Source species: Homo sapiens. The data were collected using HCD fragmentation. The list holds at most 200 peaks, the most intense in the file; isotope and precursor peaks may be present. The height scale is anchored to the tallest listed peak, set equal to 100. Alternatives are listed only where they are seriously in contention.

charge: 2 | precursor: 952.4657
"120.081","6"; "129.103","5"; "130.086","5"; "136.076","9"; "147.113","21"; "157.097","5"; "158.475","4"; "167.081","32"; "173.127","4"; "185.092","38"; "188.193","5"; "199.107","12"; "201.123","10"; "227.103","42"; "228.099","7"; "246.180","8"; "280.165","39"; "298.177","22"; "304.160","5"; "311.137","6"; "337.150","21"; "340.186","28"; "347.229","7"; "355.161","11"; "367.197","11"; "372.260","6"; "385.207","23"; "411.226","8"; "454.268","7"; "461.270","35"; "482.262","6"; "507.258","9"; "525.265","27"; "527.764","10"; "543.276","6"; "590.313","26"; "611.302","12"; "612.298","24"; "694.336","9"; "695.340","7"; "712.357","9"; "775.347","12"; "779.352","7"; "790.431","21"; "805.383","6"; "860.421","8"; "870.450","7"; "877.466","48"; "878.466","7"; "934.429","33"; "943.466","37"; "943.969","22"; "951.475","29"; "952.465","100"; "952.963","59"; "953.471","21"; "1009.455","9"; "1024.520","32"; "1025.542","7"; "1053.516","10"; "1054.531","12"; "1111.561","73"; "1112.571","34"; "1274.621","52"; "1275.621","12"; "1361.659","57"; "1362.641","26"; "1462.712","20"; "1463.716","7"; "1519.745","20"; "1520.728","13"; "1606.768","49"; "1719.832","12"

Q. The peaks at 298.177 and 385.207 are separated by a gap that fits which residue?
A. The peaks are 87.030 apart, matching serine (S) with residue mass 87.032.

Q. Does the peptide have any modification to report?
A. No modification to report.

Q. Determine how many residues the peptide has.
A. The peptide is 18 residues long.

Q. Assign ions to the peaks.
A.
m/z 147.113: y1 +K
m/z 246.180: y2 +V
m/z 347.229: y3 +T
m/z 461.270: y4 +N
m/z 590.313: y5 +E
m/z 790.431: y7 +SL
m/z 877.466: y8 +S
m/z 1024.520: y9 +F
m/z 1111.561: y10 +S
m/z 1274.621: y11 +Y
m/z 1361.659: y12 +S
m/z 1462.712: y13 +T
m/z 1519.745: y14 +G
m/z 1606.768: y15 +S
m/z 1719.832: y16 +L
m/z 860.421: y16++
m/z 185.092: b2 +PS
m/z 298.177: b3 +L
m/z 385.207: b4 +S
m/z 543.276: b6 +GT
m/z 129.103: y1-H2O
m/z 130.086: y1-NH3
m/z 167.081: b2-H2O
m/z 280.165: b3-H2O
m/z 367.197: b4-H2O
m/z 525.265: b6-H2O
m/z 612.298: b7-H2O
m/z 1009.455: b10-H2O
m/z 157.097: a2
m/z 943.466: prec-H2O++
m/z 952.465: prec++
m/z 173.127: int SL-CO
m/z 201.123: int SL
m/z 120.081: immonium F
m/z 136.076: immonium Y
m/z 878.466: y8 isotope
m/z 943.969: prec-H2O++ isotope
m/z 952.963: prec++ isotope
m/z 953.471: prec++ 2nd isotope
m/z 1112.571: y10 isotope
m/z 1275.621: y11 isotope
m/z 1463.716: y13 isotope

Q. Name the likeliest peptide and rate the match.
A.
#1 PSLSGTSYSFSSLENTVK - 0.99

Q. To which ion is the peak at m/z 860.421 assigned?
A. It is y16++ at m/z 860.421: the last 16 residues (LSGTSYSFSSLENTVK), charge 2+.

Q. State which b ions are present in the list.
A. b2, b3, b4 and b6.